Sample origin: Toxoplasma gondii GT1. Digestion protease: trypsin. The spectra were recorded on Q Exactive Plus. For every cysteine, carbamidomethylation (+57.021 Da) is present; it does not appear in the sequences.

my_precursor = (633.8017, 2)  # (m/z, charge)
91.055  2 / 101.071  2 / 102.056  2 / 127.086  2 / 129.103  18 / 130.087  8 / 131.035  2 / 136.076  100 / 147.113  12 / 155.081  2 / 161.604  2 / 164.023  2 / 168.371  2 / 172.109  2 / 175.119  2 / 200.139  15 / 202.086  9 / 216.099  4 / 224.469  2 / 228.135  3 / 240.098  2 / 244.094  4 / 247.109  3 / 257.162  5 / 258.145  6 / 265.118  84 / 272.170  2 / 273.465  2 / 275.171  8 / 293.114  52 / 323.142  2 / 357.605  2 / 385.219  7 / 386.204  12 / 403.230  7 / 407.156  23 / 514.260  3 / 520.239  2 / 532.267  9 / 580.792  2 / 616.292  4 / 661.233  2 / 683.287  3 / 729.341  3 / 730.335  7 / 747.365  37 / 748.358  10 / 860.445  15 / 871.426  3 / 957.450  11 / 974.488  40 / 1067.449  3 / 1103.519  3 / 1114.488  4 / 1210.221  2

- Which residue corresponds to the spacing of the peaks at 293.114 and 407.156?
  The interval measures 114.042 and matches asparagine (N), residue mass 114.043.

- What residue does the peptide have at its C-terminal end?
  The residue is lysine (K).

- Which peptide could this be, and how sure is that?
  YENLNTEQQK (0.99)

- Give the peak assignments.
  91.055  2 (unassigned) / 101.071  2 (imm Q) / 102.056  2 (imm E) / 127.086  2 (unassigned) / 129.103  18 (y1-18) / 130.087  8 (y1-17) / 131.035  2 (unassigned) / 136.076  100 (imm Y) / 147.113  12 (y1) / 155.081  2 (unassigned) / 161.604  2 (unassigned) / 164.023  2 (unassigned) / 168.371  2 (unassigned) / 172.109  2 (unassigned) / 175.119  2 (unassigned) / 200.139  15 (internal NL-28) / 202.086  9 (unassigned) / 216.099  4 (internal NT) / 224.469  2 (unassigned) / 228.135  3 (internal NL) / 240.098  2 (unassigned) / 244.094  4 (internal EN) / 247.109  3 (unassigned) / 257.162  5 (y2-18) / 258.145  6 (y2-17) / 265.118  84 (a2) / 272.170  2 (unassigned) / 273.465  2 (unassigned) / 275.171  8 (y2) / 293.114  52 (b2) / 323.142  2 (unassigned) / 357.605  2 (unassigned) / 385.219  7 (y3-18) / 386.204  12 (y3-17) / 403.230  7 (y3) / 407.156  23 (b3) / 514.260  3 (y4-18) / 520.239  2 (b4) / 532.267  9 (y4) / 580.792  2 (unassigned) / 616.292  4 (y5-17) / 661.233  2 (unassigned) / 683.287  3 (unassigned) / 729.341  3 (y6-18) / 730.335  7 (y6-17) / 747.365  37 (y6) / 748.358  10 (unassigned) / 860.445  15 (y7) / 871.426  3 (unassigned) / 957.450  11 (y8-17) / 974.488  40 (y8) / 1067.449  3 (unassigned) / 1103.519  3 (y9) / 1114.488  4 (unassigned) / 1210.221  2 (unassigned)

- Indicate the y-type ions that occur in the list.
  y1, y2, y3, y4, y6, y7, y8 and y9.